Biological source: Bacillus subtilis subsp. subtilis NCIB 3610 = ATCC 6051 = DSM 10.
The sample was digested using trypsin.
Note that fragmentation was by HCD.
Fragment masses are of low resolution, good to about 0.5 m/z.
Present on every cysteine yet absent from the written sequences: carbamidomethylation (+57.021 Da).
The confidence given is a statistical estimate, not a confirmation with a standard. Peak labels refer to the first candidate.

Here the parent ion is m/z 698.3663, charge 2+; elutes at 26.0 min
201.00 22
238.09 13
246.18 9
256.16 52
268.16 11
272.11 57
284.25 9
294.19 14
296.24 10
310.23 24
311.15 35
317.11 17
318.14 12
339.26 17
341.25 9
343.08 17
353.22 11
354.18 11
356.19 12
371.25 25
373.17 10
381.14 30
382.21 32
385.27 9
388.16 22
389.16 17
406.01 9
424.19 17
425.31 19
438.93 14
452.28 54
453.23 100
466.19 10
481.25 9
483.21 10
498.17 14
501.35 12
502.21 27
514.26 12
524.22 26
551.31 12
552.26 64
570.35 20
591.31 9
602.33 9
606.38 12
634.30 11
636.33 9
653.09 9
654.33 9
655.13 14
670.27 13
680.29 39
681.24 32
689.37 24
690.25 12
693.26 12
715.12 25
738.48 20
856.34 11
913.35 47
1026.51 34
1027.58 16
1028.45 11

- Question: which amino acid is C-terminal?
  K, that is, lysine.

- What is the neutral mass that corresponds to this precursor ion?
  Multiplying (m/z − 1.00728) by 2 gives a neutral mass of 1394.718 Da.

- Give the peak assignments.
  b3-H2O: 238.09
b3: 256.16
y2: 294.19
a4 or b6 2+: 341.25
y3: 381.14
b5-NH3: 466.19
b5: 483.21
y8 2+: 514.26
y10 2+: 606.38
parent-H2O 2+: 689.37
y6: 715.12
b7: 738.48
y7: 913.35

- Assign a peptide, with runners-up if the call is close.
  1. SPALNK(+70.04)GYNSFK - fairly high

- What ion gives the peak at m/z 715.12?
  m/z 715.12 is labelled y6, which refers to the last 6 residues (GYNSFK), charge 1+.

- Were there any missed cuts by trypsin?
  Missed cleavages: none.

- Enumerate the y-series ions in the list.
  y2, y3, y6, y7, y8 and y10.